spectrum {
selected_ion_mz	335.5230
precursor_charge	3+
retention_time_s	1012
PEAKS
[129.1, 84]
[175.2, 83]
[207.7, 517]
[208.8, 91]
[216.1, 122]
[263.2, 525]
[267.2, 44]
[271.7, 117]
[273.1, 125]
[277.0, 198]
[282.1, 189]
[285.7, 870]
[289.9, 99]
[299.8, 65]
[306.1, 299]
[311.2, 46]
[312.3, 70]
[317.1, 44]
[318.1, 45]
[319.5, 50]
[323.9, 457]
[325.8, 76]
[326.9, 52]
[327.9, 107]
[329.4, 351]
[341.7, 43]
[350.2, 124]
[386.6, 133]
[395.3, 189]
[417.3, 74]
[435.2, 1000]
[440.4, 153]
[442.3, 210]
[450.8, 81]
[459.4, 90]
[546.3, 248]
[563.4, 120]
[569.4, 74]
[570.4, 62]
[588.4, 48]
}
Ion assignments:
y1 175.2
b2 216.1
b5-H2O^2 277.0
y4^2 282.1
b5^2 285.7
y2 306.1
b3-H2O 311.2
b3-NH3 312.3
b6^2 350.2
y6^2 395.3
y3-H2O 417.3
y3 435.2
b4 442.3
y7^2 459.4
y4 563.4
Shortlist:
1. SKIIQEMR 99%
Modified residues: none
Formula: C42H77N13O13S
Theoretical neutral mass: 1003.5485 Da
Mass error: -1.3 ppm
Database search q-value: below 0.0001
Residues the ladder does not order: none

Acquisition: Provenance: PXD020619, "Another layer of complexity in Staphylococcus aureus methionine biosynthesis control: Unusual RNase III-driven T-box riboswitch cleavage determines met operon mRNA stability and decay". Material from Staphylococcus aureus subsp. aureus str. Newman was analysed. Sample details: strain: Newman; material: cells; medium: chemically defined medium without methionine; treatment: methionine addition after methionine deprivation; dose: 10 mM methionine; time: 240 min after methionine addition; method: Orbitrap Elite, label-free. Digestion protease: trypsin. MS/MS fragmentation: CID. Fragment tolerance: 0.5 m/z.